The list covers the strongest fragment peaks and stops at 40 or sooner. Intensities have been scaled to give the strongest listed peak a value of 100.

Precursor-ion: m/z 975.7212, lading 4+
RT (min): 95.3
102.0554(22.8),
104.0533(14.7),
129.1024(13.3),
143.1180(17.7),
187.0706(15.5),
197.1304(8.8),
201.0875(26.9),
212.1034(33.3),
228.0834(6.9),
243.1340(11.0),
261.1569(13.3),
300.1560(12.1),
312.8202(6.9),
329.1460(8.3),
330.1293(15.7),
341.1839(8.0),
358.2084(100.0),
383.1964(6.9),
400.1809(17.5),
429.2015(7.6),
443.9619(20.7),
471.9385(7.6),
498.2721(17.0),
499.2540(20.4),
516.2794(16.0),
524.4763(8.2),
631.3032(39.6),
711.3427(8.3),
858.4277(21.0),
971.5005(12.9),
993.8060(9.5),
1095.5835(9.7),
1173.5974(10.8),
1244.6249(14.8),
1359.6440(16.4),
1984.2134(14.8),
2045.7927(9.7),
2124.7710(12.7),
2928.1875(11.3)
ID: AVDNVNTLIAEELDGMDALEQGEIDAAMLNLDGTPNK
Conf.: 90%
Modifications: none
Precursor mass error: +2.7 ppm
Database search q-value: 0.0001
Protein match: Enolase (eno, A0A0B7GTE7)
Position in protein: 67-103
Peak assignments:
102.0554(22.8) [Imm-E],
104.0533(14.7) [Imm-M],
129.1024(13.3) [y1-H2O],
143.1180(17.7) [a2],
187.0706(15.5) [internal DA],
197.1304(8.8) [n/a],
201.0875(26.9) [internal AE],
212.1034(33.3) [internal PN],
228.0834(6.9) [n/a],
243.1340(11.0) [internal EL],
261.1569(13.3) [y2],
300.1560(12.1) [internal DAL],
312.8202(6.9) [n/a],
329.1460(8.3) [internal VDN],
330.1293(15.7) [internal AEE],
341.1839(8.0) [y3-NH3],
358.2084(100.0) [y3],
383.1964(6.9) [n/a],
400.1809(17.5) [b4],
429.2015(7.6) [n/a],
443.9619(20.7) [n/a],
471.9385(7.6) [n/a],
498.2721(17.0) [y5-H2O],
499.2540(20.4) [b5],
516.2794(16.0) [y5],
524.4763(8.2) [n/a],
631.3032(39.6) [y6],
711.3427(8.3) [n/a],
858.4277(21.0) [y8],
971.5005(12.9) [y9],
993.8060(9.5) [n/a],
1095.5835(9.7) [n/a],
1173.5974(10.8) [y11],
1244.6249(14.8) [y12],
1359.6440(16.4) [y13],
1984.2134(14.8) [n/a],
2045.7927(9.7) [n/a],
2124.7710(12.7) [n/a],
2928.1875(11.3) [n/a]

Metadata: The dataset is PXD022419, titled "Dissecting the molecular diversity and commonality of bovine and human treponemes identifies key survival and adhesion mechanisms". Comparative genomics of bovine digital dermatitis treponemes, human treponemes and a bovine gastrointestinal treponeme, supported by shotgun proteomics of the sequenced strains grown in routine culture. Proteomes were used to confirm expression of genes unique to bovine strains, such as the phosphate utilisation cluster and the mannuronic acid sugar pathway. Conditions of this sample: material: cell pellet. Proteins were subjected to digestion with trypsin. Analysis was carried out on Q Exactive.